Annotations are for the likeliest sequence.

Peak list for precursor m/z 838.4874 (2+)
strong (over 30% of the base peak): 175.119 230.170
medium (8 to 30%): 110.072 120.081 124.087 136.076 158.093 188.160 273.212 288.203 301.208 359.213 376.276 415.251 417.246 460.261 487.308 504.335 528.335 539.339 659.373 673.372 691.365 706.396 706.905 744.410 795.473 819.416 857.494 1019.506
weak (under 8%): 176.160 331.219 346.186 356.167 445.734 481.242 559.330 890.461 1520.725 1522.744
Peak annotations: 230.170: whole tag; 331.219: a1; 359.213: b1; 376.276: y1; 460.261: b2; 487.308: y2-NH3; 504.335: y2; 559.330: b3; 673.372: b4; 706.396: y4; 744.410: b5; 857.494: b6
Best candidate: [+229.1629]-ETVNALISDQK[+229.1629]
Confidence: secure
Competing matches: n/a
Modified residues: a TMT 6/10/11-plex tag on the N-terminus and a TMT 6/10/11-plex tag on K11
Formula: C67[13C]8H128N16[15N]2O24
Error: +2.7 ppm
Explained intensity: 44%
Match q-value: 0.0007
Protein: Lysine-specific demethylase 3B (Kdm3b, Q6ZPY7)
Residues: 177-187
Residues the ladder does not order: S8-D9

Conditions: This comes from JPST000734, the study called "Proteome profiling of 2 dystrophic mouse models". Origin (species): Mus musculus. Experimental condition: strain: C57BL/6 background; material: tibialis anterior muscle; health: mixed: healthy and Duchenne muscular dystrophy models; time: 16 weeks of age; multiplexed genotypes: wild type, mdx, mdx52 (3 mice each); fraction: IEF fraction 35. The digesting enzyme was trypsin. These are HCD spectra acquired on Q Exactive.